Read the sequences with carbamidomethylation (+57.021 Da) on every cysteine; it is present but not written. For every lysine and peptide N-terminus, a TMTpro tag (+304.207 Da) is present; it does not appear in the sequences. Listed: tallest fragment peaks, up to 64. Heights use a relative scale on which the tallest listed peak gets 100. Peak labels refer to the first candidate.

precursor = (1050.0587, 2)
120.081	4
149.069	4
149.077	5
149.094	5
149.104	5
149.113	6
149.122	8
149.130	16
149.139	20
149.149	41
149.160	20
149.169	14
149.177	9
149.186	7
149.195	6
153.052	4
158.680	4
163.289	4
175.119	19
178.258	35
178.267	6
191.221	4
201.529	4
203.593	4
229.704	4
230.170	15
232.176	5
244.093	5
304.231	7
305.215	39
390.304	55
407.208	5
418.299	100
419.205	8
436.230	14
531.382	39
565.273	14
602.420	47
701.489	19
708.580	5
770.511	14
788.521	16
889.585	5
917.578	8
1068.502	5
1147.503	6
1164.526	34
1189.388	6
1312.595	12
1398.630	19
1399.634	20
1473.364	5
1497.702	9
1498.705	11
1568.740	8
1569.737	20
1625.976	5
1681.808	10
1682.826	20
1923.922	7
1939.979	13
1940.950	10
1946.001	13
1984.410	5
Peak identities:
F immonium 120.08
y1 175.12
int(NE) 244.09
tag ion 305.22
a1 390.30
b1 418.30
y3-NH3 419.21
y3 436.23
b2 531.38
y4 565.27
b3 602.42
b4 701.49
b5-H2O 770.51
b5 788.52
b6-H2O 917.58
y10-NH3 1147.50
y10 1164.53
y12 1398.63
y12 13C 1399.63
y13 1497.70
y13 13C 1498.71
y14 1568.74
y15 1681.81
Peptide: IIAVSFPSTANEENFR - 99%
Mods: only the fixed ones | Elemental formula: C88[13C]7H148N22[15N]2O29 | Calculated mass: 2098.1020 Da | Precursor error: +0.4 ppm | Explained intensity: 56% | Bond coverage: 9 of 15 | Taxon: Mus musculus

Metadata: Species sampled: Mus musculus. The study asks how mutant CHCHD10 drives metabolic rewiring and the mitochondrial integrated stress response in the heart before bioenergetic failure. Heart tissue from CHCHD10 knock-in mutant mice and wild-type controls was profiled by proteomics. Sample conditions: material: heart. Protein digestion was performed with trypsin. The spectra come from Orbitrap Fusion Lumos, and fragmentation was by HCD.